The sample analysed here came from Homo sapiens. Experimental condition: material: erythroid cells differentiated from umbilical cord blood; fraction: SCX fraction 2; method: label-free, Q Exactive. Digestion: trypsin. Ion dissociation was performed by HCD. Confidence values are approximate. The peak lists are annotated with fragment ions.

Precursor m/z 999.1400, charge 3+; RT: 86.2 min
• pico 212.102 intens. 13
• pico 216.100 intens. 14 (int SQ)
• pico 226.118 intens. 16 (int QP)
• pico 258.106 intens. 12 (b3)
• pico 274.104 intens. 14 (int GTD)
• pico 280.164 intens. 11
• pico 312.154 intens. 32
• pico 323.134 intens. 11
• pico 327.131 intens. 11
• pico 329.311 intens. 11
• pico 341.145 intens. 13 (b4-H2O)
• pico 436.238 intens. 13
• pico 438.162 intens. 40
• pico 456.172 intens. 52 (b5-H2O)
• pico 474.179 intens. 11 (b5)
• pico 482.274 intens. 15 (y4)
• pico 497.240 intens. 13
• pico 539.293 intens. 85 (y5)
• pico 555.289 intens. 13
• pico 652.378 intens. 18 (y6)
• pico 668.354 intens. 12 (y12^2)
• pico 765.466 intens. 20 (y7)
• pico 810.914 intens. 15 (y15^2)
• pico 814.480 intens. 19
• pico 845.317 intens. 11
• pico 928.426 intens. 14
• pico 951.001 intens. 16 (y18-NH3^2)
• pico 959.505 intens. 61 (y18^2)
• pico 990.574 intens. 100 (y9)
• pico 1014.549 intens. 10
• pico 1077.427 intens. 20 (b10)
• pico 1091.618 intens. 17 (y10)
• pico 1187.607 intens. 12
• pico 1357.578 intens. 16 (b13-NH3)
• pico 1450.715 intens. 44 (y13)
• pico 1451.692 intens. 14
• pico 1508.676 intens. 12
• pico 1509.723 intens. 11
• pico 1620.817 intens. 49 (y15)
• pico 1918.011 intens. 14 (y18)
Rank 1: EAGTDMQESQPTVGLDDETPQLLGPTHK picked at isotope +1
Reliability: highly likely
Modifications: none | Elemental formula: C125H200N34O49S | Theoretical neutral mass: 2993.3924 Da | Explained intensity: 70% | Bonds covered: 12 of 27 | Organism: Homo sapiens | Stretches of unproven order: E1-G3, T4-D5, M6-Q10, P11-V13, G14-L15, D17-E18, P20-Q21, P25-K28